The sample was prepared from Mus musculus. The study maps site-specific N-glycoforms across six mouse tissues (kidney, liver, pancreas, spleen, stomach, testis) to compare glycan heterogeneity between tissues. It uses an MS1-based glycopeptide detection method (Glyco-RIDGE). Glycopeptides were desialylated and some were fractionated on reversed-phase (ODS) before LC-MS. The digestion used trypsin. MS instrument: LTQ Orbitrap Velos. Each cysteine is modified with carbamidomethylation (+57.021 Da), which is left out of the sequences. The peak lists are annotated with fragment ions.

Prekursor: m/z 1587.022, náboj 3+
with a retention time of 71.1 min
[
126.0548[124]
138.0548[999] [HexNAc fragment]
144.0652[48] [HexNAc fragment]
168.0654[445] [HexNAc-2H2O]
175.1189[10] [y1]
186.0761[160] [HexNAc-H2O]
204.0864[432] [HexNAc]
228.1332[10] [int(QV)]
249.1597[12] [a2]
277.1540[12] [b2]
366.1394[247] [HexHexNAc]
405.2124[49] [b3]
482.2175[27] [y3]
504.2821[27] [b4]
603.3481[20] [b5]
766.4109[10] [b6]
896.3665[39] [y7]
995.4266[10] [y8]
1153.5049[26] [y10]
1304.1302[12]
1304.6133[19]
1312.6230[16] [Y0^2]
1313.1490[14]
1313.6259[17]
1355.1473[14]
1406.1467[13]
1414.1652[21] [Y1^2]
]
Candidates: {"YIQVVYLHNNNISAVGQNDFCR plus an N-glycan near 2134 Da; its composition is open, taking the precursor as the M+1 isotope peak": "90%"}